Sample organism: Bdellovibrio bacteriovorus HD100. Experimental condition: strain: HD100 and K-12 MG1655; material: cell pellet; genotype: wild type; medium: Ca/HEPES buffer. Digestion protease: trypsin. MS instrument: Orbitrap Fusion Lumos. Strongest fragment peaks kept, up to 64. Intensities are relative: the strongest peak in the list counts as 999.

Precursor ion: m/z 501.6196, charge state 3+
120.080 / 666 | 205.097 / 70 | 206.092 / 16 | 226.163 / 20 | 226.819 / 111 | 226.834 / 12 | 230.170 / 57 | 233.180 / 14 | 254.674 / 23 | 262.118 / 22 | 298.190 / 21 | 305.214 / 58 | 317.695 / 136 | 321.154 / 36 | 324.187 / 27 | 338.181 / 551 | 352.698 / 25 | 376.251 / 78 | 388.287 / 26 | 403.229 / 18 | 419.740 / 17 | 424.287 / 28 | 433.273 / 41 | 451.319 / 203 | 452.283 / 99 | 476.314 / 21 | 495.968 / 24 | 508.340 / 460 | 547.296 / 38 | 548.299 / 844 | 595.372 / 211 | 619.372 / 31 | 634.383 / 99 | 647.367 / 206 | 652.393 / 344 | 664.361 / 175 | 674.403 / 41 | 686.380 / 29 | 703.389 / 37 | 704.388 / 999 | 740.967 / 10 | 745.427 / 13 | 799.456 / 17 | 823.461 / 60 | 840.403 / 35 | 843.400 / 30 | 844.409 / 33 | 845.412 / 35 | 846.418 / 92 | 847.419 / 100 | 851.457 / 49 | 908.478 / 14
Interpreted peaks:
y1+ +K[TMTpro] 451.319
y1++ 226.163
y2+ +G 508.340
y2++ 254.674
y3+ +S 595.372
y3++ 298.190
y4+ +G 652.393
y5+ +F 799.456
b1+ +[TMTpro]-A 376.251
b2+ +G 433.273
b3+ +D 548.299
b4+ +V 647.367
b5+ +G 704.388
b6+ +F 851.457
b7+ +G 908.478
y4-H2O+ 634.383
y4-H2O++ 317.695
y6-H2O++ 419.740
b5-H2O+ 686.380
a4+ 619.372
a6+ 823.461
internal-GF 205.097
internal-GFG 262.118
imm(F) 120.080
cleaved tag 305.214
Call: [TMTpro]-AGDVGFGSGK[TMTpro] (99%)
Formula: C54[13C]14H109N13[15N]4O20 | Calculated monoisotopic mass: 1501.8386 Da | Mass error: -1.1 ppm | Backbone bonds with an ion: 9 of 9 | Taxon: Bdellovibrio bacteriovorus | Neutral mass: 1501.837 Da | Order taken from the database: none